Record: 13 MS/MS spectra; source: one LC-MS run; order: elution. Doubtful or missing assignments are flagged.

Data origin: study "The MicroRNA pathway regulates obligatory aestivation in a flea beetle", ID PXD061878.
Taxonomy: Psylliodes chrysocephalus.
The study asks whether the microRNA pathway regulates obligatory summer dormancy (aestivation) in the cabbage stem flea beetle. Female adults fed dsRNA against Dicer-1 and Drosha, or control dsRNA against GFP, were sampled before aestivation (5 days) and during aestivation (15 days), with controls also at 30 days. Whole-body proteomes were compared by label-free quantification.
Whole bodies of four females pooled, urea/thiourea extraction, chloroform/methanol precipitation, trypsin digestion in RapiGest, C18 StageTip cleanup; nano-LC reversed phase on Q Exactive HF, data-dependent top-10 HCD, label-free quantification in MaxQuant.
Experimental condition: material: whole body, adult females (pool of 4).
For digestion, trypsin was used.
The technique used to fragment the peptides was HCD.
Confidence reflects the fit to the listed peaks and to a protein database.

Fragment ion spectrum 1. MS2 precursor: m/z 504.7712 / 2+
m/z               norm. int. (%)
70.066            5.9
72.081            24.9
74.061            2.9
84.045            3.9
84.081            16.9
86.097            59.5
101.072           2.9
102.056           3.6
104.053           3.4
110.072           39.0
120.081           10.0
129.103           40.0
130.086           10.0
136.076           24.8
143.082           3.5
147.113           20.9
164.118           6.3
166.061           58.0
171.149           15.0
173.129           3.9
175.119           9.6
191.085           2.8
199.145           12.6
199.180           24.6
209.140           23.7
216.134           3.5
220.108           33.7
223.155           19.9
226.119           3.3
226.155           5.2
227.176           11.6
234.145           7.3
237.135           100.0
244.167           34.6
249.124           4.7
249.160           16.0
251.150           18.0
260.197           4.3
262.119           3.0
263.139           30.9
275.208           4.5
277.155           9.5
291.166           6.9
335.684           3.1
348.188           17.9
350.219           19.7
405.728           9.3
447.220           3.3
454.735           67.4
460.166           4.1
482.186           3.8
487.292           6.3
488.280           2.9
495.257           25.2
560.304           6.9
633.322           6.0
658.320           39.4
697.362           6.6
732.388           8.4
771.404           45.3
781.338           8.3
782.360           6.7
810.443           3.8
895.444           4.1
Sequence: VHIYFGGSK picked at isotope +1
Conf.: 99%
Close rivals: none in contention
Matched intensity: 64%
Annotation: y1 at 147.113, y2 at 234.145, y3 at 291.166, y4 at 348.188, y5 at 495.257, y6 at 658.320, y7 at 771.404, y8++ at 454.735, b2 at 237.135, b3 at 350.219, y1-H2O at 129.103, y1-NH3 at 130.086, y2-H2O at 216.134, a2 at 209.140, HI-CO internal at 223.155, IY-CO internal at 249.160, HI internal at 251.150, FGG internal at 262.119, IY internal at 277.155, imm. V at 72.081, imm. K-NH3 at 84.081, imm. L/I at 86.097, imm. H at 110.072, imm. F at 120.081, imm. Y at 136.076

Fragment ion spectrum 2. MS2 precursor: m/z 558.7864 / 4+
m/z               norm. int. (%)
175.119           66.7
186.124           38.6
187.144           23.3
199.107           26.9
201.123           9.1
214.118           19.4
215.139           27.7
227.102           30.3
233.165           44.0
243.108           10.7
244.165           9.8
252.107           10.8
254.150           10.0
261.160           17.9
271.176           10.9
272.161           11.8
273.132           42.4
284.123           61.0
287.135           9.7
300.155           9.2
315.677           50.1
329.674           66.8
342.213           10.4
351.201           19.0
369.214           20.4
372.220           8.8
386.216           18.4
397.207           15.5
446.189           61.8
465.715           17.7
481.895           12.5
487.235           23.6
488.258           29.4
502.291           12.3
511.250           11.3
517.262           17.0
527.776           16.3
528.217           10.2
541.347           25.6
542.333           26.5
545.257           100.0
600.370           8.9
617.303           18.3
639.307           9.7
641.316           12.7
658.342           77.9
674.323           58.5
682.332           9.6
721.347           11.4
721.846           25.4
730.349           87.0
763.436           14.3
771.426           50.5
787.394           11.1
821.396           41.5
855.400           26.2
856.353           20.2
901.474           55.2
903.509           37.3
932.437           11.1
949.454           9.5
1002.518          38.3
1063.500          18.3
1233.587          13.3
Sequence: NHGHVIIPEGLNQFGEHGFK picked at isotope +2
Conf.: 99%
Close rivals: none in contention
Matched intensity: 59%
Annotation: y3 at 351.201, y4 at 488.258, y5 at 617.303, y6 at 674.323, y7 at 821.396, y8 at 949.454, y9 at 1063.500, y11 at 1233.587, y13++ at 730.349, y13+++ at 487.235, b2 at 252.107, b4 at 446.189, b5 at 545.257, b5++ at 273.132, b6 at 658.342, b6++ at 329.674, b7 at 771.426, b7++ at 386.216, b10++ at 527.776, y5-H2O++ at 300.155, y8-NH3 at 932.437, y13-H2O++ at 721.347, y13-NH3++ at 721.846, b6-NH3 at 641.316, a5 at 517.262, PE-CO internal at 199.107, PE internal at 227.102, NQ internal at 243.108, PEG internal at 284.123, IPEG internal at 397.207, PEGLN internal at 511.250, PEGLNQ internal at 639.307

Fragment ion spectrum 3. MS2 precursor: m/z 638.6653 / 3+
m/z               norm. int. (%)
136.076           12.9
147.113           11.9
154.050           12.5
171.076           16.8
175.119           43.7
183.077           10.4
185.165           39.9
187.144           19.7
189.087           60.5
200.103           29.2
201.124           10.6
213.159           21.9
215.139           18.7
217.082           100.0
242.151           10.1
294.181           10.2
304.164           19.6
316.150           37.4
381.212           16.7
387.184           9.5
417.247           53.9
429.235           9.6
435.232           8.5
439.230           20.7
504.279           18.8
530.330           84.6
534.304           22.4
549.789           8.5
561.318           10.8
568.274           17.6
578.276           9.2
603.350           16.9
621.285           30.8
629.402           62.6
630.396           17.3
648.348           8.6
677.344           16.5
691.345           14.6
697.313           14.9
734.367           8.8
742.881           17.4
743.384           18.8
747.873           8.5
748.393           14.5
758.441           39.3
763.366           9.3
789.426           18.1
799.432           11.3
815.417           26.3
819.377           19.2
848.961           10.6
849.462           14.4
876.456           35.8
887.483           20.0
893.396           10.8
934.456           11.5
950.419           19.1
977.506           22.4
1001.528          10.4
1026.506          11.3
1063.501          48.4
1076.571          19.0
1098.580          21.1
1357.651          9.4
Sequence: SEVIKEEPNEEVLLER picked at isotope +1
Conf.: 99%
Close rivals: none in contention
Matched intensity: 54%
Annotation: y1 at 175.119, y2 at 304.164, y3 at 417.247, y4 at 530.330, y5 at 629.402, y6 at 758.441, y7 at 887.483, y8 at 1001.528, y9 at 1098.580, y9++ at 549.789, y12++ at 742.881, y13++ at 799.432, y14++ at 848.961, b2 at 217.082, b3 at 316.150, b4 at 429.235, b7 at 815.417, b9 at 1026.506, b10++ at 578.276, y12-NH3++ at 734.367, a2 at 189.087, VI-CO internal at 185.165, VI internal at 213.159, y12++ isotope at 743.384, y14++ isotope at 849.462

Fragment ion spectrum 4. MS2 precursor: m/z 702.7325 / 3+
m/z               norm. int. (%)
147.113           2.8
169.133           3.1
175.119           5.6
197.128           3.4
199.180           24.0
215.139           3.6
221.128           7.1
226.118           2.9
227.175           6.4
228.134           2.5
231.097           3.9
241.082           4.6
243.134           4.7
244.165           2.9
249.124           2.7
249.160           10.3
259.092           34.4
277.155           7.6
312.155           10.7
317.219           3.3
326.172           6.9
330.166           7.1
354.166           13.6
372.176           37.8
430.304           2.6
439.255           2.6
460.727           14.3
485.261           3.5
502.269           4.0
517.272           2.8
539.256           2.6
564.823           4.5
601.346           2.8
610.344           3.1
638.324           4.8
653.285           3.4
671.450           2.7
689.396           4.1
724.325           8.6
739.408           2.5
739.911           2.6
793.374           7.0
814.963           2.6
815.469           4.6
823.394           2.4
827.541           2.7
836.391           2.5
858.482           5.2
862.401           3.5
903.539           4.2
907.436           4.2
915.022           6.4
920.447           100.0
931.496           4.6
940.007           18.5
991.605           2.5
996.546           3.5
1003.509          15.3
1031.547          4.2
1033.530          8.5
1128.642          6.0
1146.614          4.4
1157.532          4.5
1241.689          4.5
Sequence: no peptide assigned

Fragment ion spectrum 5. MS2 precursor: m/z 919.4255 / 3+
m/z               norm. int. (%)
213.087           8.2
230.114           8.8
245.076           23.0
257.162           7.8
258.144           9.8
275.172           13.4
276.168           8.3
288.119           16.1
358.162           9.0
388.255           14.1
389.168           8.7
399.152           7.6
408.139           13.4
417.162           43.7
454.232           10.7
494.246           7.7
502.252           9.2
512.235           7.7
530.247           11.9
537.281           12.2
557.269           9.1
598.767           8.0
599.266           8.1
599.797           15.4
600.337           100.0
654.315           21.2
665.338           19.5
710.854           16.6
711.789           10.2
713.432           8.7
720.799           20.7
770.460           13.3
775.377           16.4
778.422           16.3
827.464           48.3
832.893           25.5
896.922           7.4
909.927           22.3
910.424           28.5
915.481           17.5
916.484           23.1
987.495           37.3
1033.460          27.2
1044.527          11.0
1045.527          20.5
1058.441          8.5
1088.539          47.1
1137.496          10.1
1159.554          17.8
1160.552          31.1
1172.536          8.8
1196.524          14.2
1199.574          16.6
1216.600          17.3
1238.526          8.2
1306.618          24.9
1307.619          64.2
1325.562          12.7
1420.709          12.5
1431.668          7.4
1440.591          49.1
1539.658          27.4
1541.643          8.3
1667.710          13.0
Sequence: SN(+0.98)TPRPESYYEDVQTC(+57.02)GGLPDIQK picked at isotope +1
Conf.: 90%
Close rivals: none in contention
Matched intensity: 52%
Annotation: y2 at 275.172, y3 at 388.255, y5 at 600.337, y8 at 827.464, y9 at 987.495, y9++ at 494.246, y10 at 1088.539, y11 at 1216.600, b5 at 557.269, b6 at 654.315, b9 at 1033.460, b10 at 1196.524, b10++ at 598.767, b11 at 1325.562, b12 at 1440.591, b12++ at 720.799, b13 at 1539.658, b14 at 1667.710, y2-H2O at 257.162, y2-NH3 at 258.144, y11-NH3 at 1199.574, y11-H2O++ at 599.797, b12-H2O++ at 711.789, PD internal at 213.087, QT internal at 230.114, ED internal at 245.076, YED internal at 408.139, PDIQ internal at 454.232, b10++ isotope at 599.266

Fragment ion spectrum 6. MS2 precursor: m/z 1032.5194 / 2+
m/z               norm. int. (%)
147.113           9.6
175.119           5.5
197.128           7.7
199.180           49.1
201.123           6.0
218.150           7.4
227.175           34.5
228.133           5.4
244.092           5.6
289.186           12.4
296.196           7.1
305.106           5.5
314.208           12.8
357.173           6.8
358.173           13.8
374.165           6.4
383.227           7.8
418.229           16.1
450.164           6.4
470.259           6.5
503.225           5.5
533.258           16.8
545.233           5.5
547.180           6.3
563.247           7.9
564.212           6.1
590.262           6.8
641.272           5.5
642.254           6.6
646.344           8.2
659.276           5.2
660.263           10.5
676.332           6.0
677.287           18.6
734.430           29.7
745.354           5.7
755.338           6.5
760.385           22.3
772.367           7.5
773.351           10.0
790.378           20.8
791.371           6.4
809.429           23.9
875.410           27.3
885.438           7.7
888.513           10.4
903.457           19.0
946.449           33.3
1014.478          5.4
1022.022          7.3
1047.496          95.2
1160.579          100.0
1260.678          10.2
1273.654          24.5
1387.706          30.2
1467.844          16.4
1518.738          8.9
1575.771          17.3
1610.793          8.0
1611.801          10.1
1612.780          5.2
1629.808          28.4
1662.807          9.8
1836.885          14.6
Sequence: IISSSGMNIITADNLDEAAK picked at isotope +1
Conf.: 99%
Close rivals: none in contention
Matched intensity: 65%
Annotation: y1 at 147.113, y2 at 218.150, y3 at 289.186, y4 at 418.229, y5 at 533.258, y6 at 646.344, y7 at 760.385, y8 at 875.410, y9 at 946.449, y10 at 1047.496, y11 at 1160.579, y12 at 1273.654, y13 at 1387.706, y14 at 1518.738, y15 at 1575.771, y16 at 1662.807, b2 at 227.175, b3 at 314.208, b7 at 676.332, b8 at 790.378, b9 at 903.457, y2-NH3 at 201.123, b3-H2O at 296.196, b4-H2O at 383.227, b5-H2O at 470.259, b8-H2O at 772.367, b8-NH3 at 773.351, a2 at 199.180, NI internal at 228.133

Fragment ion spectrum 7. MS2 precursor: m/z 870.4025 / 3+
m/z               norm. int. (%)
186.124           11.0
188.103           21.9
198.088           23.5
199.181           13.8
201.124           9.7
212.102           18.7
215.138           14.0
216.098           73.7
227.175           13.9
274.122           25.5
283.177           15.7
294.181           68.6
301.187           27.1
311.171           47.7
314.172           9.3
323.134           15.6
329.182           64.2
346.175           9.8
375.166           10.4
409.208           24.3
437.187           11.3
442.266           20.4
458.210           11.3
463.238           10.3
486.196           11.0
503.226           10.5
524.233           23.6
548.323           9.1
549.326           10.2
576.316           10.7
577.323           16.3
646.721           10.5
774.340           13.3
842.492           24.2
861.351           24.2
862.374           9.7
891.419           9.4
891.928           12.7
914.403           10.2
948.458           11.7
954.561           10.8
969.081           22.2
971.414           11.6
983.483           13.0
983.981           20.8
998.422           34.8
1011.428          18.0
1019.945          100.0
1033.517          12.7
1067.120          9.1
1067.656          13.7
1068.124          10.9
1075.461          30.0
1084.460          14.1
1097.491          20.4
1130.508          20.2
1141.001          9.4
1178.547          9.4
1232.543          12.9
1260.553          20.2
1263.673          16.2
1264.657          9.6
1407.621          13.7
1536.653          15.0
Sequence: NTLIEPNYQEFYVHSSYN(+0.98)DFK
Conf.: 99%
Close rivals: none in contention
Matched intensity: 62%
Annotation: y2 at 294.181, y3 at 409.208, y4 at 524.233, y8 at 998.422, y9 at 1097.491, y10 at 1260.553, y11 at 1407.621, y12 at 1536.653, y14++ at 914.403, y15++ at 971.414, y16++ at 1019.945, y17++ at 1084.460, y18++ at 1141.001, b2 at 216.098, b3 at 329.182, b4 at 442.266, y16-NH3++ at 1011.428, y17-H2O++ at 1075.461, b2-H2O at 198.088, b3-H2O at 311.171, a2 at 188.103, a3 at 301.187, LI-CO internal at 199.181, PN internal at 212.102, TL internal at 215.138, LI internal at 227.175, PNY internal at 375.166, PNYQ internal at 503.226

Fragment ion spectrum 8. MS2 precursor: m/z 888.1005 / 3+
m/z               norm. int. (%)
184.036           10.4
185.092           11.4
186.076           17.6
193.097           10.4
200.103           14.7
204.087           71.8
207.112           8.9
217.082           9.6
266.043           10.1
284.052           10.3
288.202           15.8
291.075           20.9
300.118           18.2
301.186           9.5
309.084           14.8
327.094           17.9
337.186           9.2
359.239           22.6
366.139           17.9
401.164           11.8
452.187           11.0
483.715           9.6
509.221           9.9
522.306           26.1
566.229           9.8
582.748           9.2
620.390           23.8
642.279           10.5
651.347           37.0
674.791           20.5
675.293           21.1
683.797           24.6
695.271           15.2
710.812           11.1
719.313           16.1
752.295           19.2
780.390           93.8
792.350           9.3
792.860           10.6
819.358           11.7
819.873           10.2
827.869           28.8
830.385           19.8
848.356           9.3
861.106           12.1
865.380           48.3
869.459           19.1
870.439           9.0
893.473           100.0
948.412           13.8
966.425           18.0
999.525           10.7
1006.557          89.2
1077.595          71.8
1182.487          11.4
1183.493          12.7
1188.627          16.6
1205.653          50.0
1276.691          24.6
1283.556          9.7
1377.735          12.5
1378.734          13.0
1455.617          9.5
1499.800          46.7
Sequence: ANHENEGITSETTAQALIEEYALR picked at isotope +2
Conf.: 99%
Close rivals: none in contention
Matched intensity: 62%
Annotation: y2 at 288.202, y3 at 359.239, y4 at 522.306, y5 at 651.347, y6 at 780.390, y7 at 893.473, y8 at 1006.557, y9 at 1077.595, y10 at 1205.653, y11 at 1276.691, y12 at 1377.735, b4 at 452.187, b5 at 566.229, b6 at 695.271, b7 at 752.295, b8 at 865.380, b9 at 966.425, b9++ at 483.715, b12 at 1283.556, b12++ at 642.279, b15++ at 792.350, b16++ at 827.869, y10-NH3 at 1188.627, b8-NH3 at 848.356, b9-H2O at 948.412, b11-H2O++ at 582.748, b13-H2O++ at 683.797, b14-H2O++ at 719.313, b16-NH3++ at 819.358, AQ internal at 200.103, SE internal at 217.082, y12 isotope at 1378.734

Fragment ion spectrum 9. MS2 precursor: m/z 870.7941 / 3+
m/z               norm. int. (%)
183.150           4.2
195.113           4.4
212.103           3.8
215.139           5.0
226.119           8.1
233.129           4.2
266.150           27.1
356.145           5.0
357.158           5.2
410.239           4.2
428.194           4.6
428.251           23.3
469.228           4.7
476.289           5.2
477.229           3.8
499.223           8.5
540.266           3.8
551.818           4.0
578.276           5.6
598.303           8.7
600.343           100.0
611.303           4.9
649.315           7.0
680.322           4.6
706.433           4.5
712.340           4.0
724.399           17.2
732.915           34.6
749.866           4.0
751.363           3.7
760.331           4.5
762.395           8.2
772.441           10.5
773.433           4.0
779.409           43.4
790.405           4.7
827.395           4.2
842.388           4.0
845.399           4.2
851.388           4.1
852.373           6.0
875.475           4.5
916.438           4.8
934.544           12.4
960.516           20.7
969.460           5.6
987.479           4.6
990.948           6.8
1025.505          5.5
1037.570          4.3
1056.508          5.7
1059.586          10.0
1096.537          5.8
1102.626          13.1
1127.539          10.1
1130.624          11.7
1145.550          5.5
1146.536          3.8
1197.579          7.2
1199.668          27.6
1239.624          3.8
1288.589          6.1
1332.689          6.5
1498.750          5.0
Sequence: FGTPEELAAASAPPAPPAPIPQAPPSK picked at isotope +1
Conf.: 90%
Close rivals: none in contention
Matched intensity: 56%
Annotation: y4 at 428.251, y7 at 724.399, y9 at 934.544, y11 at 1102.626, y11++ at 551.818, y12 at 1199.668, y12++ at 600.343, y15++ at 732.915, b8 at 845.399, b9 at 916.438, b10 at 987.479, b12 at 1145.550, y4-H2O at 410.239, b8-H2O at 827.395, b10-H2O at 969.460, b11-H2O at 1056.508, b12-H2O at 1127.539, PP internal at 195.113, PQ internal at 226.119, APP internal at 266.150, PEE internal at 356.145, PEEL internal at 469.228, PPAPI internal at 476.289, PEELA internal at 540.266, PEELAA internal at 611.303

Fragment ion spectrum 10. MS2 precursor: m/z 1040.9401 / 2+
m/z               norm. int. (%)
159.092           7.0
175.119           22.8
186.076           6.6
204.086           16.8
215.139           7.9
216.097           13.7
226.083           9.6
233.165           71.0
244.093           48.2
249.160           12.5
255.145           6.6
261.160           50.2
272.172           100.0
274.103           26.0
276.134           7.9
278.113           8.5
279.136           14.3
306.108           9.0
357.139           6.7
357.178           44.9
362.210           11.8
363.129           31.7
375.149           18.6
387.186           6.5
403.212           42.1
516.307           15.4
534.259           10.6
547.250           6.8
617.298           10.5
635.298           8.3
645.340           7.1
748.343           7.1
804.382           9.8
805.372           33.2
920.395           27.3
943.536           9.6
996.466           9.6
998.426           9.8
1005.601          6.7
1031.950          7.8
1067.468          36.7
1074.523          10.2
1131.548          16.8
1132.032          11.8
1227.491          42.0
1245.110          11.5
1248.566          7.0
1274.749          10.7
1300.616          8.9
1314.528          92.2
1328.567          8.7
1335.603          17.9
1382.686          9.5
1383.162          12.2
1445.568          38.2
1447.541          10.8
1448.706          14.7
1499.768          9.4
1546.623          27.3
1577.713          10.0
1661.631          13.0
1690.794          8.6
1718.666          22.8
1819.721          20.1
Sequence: FLTGDTMSC(+57.02)FDC(+57.02)ELMPR picked at isotope +1
Conf.: 99%
Close rivals: none in contention
Matched intensity: 61%
Annotation: y1 at 175.119, y2 at 272.172, y3 at 403.212, y5 at 645.340, y6 at 805.372, y7 at 920.395, y8 at 1067.468, y9 at 1227.491, y10 at 1314.528, y11 at 1445.568, y12 at 1546.623, y13 at 1661.631, y14 at 1718.666, y15 at 1819.721, b2 at 261.160, b3 at 362.210, b5 at 534.259, b6 at 635.298, y2-NH3 at 255.145, b6-H2O at 617.298, b7-H2O at 748.343, a2 at 233.165, LT internal at 215.139, TGD internal at 274.103, TGDT internal at 375.149, LTGD internal at 387.186

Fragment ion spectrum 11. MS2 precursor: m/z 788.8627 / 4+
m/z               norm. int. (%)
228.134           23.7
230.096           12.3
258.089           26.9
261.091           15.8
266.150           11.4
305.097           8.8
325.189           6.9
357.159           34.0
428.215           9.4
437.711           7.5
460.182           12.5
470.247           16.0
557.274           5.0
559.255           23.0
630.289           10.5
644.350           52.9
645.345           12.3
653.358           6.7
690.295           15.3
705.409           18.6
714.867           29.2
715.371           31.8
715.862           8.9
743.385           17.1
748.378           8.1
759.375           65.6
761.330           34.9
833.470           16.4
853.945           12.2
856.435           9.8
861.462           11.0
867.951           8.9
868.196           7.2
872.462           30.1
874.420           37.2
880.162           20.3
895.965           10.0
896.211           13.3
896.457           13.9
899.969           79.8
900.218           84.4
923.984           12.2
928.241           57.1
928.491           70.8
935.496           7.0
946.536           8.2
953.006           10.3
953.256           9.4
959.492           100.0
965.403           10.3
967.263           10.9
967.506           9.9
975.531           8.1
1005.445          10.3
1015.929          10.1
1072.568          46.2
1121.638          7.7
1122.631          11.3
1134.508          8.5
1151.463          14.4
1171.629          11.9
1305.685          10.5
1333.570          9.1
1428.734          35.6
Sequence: MGAEAVMALMEADDSAEPC(+57.02)VISLDGNQAVR picked at isotope +2
Conf.: 90%
Close rivals: none in contention
Matched intensity: 45%
Annotation: y6 at 644.350, y7 at 759.375, y8 at 872.462, y9 at 959.492, y10 at 1072.568, y11 at 1171.629, y13 at 1428.734, y13++ at 714.867, b5 at 460.182, b6 at 559.255, b7 at 690.295, b8 at 761.330, b9 at 874.420, b10 at 1005.445, b11 at 1134.508, y8-NH3++ at 428.215, PC(+57.02)V internal at 357.159, PC(+57.02)VI internal at 470.247, PC(+57.02)VIS internal at 557.274, y13++ isotope at 715.371

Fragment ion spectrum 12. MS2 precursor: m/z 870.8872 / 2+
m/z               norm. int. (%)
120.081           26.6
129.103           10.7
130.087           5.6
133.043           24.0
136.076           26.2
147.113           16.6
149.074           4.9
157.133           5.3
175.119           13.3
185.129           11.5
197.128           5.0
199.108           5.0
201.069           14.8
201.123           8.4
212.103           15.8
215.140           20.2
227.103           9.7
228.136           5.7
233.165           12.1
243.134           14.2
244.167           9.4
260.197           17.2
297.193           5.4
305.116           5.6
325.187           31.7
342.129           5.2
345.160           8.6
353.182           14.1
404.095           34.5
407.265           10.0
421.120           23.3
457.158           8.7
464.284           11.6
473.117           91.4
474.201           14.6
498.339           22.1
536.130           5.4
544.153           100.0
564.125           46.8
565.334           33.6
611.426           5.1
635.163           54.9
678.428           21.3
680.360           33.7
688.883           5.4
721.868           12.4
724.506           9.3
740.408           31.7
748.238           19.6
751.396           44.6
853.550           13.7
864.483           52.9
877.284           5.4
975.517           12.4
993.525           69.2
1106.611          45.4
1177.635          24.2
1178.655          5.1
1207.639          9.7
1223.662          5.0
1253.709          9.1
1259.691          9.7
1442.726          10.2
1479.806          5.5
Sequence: C(+39.99)EMC(+57.02)ALELADTGFIK
Conf.: 70%
Close rivals: none in contention
Annotation: y1 at 147.113, y2 at 260.197, y3 at 407.265, y4 at 464.284, y5 at 565.334, y6 at 680.360, y7 at 751.396, y8 at 864.483, y9 at 993.525, y10 at 1106.611, y11 at 1177.635, b3 at 404.095, b4 at 564.125, b5 at 635.163, b6 at 748.238, b7 at 877.284, y1-H2O at 129.103, y1-NH3 at 130.087, y9-H2O at 975.517, a4 at 536.130, AL-CO internal at 157.133, AL internal at 185.129, LE-CO internal at 215.140, LE internal at 243.134, C(+57.02)AL internal at 345.160, EMC(+57.02) internal at 421.120, C(+57.02)ALE internal at 474.201, imm. F at 120.081, imm. C(cam) at 133.043

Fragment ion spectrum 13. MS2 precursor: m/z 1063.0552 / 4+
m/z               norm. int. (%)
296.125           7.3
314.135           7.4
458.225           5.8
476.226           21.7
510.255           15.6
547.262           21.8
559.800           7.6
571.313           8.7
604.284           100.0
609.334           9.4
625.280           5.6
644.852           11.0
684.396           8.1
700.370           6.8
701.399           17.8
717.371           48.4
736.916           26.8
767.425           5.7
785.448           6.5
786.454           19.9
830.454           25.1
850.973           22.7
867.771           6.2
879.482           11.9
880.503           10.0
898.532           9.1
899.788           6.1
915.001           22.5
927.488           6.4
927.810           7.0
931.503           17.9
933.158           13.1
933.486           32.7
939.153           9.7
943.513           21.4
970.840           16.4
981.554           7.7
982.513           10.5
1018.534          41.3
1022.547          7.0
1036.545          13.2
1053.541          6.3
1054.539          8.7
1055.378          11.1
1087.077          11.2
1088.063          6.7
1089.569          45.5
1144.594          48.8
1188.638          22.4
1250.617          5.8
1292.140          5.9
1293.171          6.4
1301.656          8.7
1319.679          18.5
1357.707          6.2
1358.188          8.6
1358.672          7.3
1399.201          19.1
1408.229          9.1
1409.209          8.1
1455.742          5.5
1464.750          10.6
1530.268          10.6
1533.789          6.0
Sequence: IRDDSLPLAHVALAVEGAGWTDPDTLTLMVASTLLGAWDR picked at isotope +2
Conf.: 99%
Close rivals: none in contention
Matched intensity: 75%
Annotation: y3 at 476.226, y4 at 547.262, y5 at 604.284, y6 at 717.371, y7 at 830.454, y8 at 931.503, y9 at 1018.534, y10 at 1089.569, y11 at 1188.638, y12 at 1319.679, b6 at 700.370, b10++ at 559.800, b11++ at 609.334, b12++ at 644.852, b13++ at 701.399, b14++ at 736.916, b15++ at 786.454, b16++ at 850.973, b17++ at 879.482, b18++ at 915.001, b19++ at 943.513, b20++ at 1036.545, b21++ at 1087.077, b22++ at 1144.594, b24++ at 1250.617, b25+++ at 867.771, b26++ at 1357.707, b27++ at 1408.229, b27+++ at 939.153, b28++ at 1464.750, b29++ at 1530.268, b30+++ at 1053.541, y12-H2O at 1301.656, b25-H2O++ at 1292.140, b27-H2O++ at 1399.201, b28-H2O++ at 1455.742, TDP-H2O internal at 296.125, TDP internal at 314.135